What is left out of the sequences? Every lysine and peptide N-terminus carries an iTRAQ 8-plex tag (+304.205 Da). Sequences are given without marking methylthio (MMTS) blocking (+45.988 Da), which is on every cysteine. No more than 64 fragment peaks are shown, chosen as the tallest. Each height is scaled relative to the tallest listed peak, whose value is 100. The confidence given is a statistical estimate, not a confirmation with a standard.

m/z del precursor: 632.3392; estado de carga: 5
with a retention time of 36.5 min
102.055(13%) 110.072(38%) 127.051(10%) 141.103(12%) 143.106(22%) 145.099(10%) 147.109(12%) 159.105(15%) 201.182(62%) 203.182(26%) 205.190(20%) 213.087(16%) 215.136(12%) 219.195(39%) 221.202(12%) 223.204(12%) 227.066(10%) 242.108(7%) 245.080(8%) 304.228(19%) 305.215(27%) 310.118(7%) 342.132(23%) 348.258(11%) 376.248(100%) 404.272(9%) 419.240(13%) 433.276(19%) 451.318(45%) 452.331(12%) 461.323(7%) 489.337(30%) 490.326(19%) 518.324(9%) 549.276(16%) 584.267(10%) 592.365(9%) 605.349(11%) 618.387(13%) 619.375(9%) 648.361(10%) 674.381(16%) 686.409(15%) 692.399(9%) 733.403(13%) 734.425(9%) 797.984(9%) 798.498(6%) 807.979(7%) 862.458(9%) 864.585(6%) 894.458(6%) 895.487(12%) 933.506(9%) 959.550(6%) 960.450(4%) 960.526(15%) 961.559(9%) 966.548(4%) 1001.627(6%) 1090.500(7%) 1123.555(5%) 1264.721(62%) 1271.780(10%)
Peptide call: AIEDEGGNPDEIEITSEGNKK 0.90
Mods: only the fixed ones
Cleavages seen: 8 of 20
Source protein: Scaffold attachment factor B1 (SAFB, Q15424)
Species: Homo sapiens
Residues the ladder does not order: G6-I14, T15-S16, E17-K20
Fragment ions: imm(E) 102.055, tag ion 305.215, int. PDE 342.132, a1 348.258, b1 376.248, y1 451.318, b2 489.337, y5++ 592.365, b3 618.387, y7++ 686.409, b4 733.403, y8-NH3++ 734.425, b5 862.458

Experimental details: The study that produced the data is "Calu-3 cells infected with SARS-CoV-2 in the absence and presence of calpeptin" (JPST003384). The sample is from Homo sapiens. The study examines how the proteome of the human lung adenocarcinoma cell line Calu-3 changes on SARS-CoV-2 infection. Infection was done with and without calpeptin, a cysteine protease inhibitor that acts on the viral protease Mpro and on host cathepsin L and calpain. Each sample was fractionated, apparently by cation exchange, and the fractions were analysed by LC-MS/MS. Conditions of this sample: strain: Calu-3; material: cells. Enzyme: trypsin. The instrument in this experiment was TripleTOF 5600.